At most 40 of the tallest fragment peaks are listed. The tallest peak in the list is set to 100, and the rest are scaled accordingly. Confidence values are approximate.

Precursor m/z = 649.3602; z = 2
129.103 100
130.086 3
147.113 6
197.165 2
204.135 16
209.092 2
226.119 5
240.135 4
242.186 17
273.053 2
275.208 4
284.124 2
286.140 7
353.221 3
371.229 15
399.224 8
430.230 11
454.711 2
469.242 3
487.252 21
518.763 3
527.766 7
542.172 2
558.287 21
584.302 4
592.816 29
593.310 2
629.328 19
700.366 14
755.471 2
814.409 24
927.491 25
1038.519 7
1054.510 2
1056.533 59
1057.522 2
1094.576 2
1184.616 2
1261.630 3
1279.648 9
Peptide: IKELNAAAGPEGK
Match probability: 99%
Modifications: none
Chemical formula: C56H96N16O19
Calculated monoisotopic mass: 1296.7038 Da
Matched intensity: 87%
Bond coverage: 11 of 12
Protein: Peroxisomal ATPase PEX6 (SMACR_01643, A0A8S9A059)
Organism: Sordaria macrospora
Interpreted peaks: 129.10 y1-H2O, 130.09 y1-NH3, 147.11 y1, 204.14 y2, 226.12 internal AGP, 242.19 b2, 284.12 internal GPE, 353.22 b3-H2O, 371.23 b3, 430.23 y4, 469.24 y5-H2O, 487.25 y5, 558.29 y6, 584.30 y12-NH3++, 592.82 y12++, 629.33 y7, 700.37 y8, 814.41 y9, 927.49 y10, 1038.52 y11-H2O, 1056.53 y11, 1094.58 b11, 1184.62 y12

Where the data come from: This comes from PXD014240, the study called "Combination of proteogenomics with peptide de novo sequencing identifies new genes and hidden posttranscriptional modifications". In terms of species, the sample is from Sordaria macrospora. Experimental condition: strain: R19027 (wild type); genotype: wild type; genome: PRJNA391581; material: mycelium; time: 7 days; medium: BMM liquid medium; method: trypsin digestion, pH 8. Proteolytic enzyme: trypsin.